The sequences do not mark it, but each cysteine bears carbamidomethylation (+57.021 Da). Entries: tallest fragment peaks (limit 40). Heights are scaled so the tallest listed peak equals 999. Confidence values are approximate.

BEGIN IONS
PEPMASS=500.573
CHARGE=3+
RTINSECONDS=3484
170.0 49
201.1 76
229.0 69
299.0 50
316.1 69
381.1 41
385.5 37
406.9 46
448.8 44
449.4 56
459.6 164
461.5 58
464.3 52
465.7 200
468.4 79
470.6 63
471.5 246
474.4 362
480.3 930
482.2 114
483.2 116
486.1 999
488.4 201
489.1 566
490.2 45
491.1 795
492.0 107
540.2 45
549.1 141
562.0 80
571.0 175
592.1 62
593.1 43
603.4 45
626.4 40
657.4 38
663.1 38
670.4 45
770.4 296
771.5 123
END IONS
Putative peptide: WELLQQVDTSTR + an aluminium ion in place of three protons (+23.958 Da) (site open) (40%)
Precursor neutral mass: 1498.697 Da
Fragment ions:
mz,ion
316.1,b2
449.4,b7^2
464.3,y4
603.4,y5
657.4,y11^2
670.4,b5

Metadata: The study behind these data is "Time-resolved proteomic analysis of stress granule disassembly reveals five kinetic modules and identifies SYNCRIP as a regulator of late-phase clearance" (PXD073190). The specimen is from Homo sapiens. The sample: strain: HEK293T; material: stress granule cores (cells); genotype: Halo-FLAG-G3BP1 expression; treatment: sodium arsenite stress then recovery, VL1 UV crosslinking; dose: 300 µM arsenite, 30 min; extract: anti-FLAG immunoprecipitation of G3BP1-proximal proteins. Digestion protease: trypsin. Spectra were recorded on LTQ Orbitrap using CID fragmentation. Fragment masses are of low resolution, good to about 0.5 m/z.